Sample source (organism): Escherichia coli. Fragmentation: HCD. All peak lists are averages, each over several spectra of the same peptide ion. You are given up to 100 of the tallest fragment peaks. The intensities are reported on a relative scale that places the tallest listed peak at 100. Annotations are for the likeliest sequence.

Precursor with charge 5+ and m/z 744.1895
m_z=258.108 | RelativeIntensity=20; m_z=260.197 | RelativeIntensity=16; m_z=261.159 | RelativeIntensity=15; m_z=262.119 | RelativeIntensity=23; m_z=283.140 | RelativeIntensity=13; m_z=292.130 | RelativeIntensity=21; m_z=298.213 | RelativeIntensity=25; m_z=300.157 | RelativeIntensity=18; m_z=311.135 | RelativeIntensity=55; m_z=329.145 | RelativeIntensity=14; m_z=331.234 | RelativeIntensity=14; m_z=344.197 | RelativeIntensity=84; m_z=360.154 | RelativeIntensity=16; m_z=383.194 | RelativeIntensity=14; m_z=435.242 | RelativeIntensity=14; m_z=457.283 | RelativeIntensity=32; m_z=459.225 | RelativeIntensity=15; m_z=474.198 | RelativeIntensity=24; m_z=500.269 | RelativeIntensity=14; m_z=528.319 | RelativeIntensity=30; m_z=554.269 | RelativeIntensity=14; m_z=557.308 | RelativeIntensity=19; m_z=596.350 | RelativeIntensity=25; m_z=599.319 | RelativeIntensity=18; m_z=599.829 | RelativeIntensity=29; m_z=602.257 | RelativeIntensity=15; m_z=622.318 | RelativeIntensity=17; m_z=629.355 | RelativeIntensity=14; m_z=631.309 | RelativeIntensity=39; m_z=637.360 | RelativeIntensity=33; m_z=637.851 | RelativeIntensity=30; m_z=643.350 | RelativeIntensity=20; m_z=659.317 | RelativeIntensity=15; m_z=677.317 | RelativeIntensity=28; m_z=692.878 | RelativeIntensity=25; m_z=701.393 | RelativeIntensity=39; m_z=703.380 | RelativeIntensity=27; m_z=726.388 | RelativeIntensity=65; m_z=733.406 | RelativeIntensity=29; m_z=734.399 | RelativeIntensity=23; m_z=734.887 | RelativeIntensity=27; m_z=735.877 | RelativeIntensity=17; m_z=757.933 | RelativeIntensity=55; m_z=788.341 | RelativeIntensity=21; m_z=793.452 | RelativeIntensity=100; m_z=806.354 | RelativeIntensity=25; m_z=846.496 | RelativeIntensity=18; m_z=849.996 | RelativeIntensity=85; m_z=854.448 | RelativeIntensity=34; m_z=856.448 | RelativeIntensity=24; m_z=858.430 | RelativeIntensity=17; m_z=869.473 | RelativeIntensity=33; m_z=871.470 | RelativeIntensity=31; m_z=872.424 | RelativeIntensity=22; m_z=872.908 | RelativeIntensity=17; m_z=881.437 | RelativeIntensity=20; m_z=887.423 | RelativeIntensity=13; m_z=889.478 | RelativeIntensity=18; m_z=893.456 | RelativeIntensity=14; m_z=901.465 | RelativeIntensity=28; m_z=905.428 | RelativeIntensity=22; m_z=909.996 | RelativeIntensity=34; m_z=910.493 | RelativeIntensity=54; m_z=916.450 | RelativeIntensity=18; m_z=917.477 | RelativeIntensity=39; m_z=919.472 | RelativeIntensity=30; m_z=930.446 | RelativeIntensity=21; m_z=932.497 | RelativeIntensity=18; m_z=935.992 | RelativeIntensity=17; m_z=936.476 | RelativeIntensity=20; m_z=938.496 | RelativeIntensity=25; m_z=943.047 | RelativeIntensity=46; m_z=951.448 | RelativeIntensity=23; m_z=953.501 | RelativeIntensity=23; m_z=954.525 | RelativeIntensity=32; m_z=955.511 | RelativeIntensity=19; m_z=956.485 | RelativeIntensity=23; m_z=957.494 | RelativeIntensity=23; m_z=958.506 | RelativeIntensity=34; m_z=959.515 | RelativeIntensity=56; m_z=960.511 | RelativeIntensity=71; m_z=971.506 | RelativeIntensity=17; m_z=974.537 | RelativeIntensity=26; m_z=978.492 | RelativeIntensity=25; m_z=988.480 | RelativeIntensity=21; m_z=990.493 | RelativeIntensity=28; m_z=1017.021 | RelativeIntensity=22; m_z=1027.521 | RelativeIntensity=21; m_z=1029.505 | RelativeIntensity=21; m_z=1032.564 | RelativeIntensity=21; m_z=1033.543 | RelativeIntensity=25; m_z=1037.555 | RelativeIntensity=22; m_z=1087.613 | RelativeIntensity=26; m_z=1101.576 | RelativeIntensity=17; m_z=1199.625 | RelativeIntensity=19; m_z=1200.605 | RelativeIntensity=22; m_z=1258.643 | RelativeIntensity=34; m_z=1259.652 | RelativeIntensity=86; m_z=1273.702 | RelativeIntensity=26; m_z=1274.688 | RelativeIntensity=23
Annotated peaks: y_2 at 260.197 | y_3 at 331.234 | y_5 at 596.350 | y_6 at 733.406 | y_7 at 846.496 | y_8 at 974.537 | y_10 at 1273.702 | y_10^2+ at 637.360 | y_11^2+ at 701.393 | y_12^2+ at 757.933 | y_13^2+ at 793.452 | y_14^2+ at 849.996 | y_16^2+ at 943.047 | b_2 at 258.108 | b_3 at 329.145 | b_6 at 806.354 | b_7 at 905.428 | y_11-NH3^2+ at 692.878 | b_3-H2O at 311.135 | b_4-H2O at 474.198 | b_5-H2O at 602.257 | b_6-H2O at 788.341 | b_15-NH3^2+ at 872.908 | b_17-H2O^2+ at 951.448 | internal-IAL at 298.213 | y_10^2+ 13C at 637.851 | y_6 13C at 734.399 | y_10 13C at 1274.688
Suggested sequence: EQAYQWVEEGKIDNAASVIALQWLQLHHQALK
Confidence: very strong, 99%
Modifications: none; Chemical formula: C169H258N46O49; Matched intensity: 32%; Bonds covered: 16 of 31; Protein match: ADP-ribose pyrophosphatase (nudF, Q93K97); Protein's organism: Escherichia coli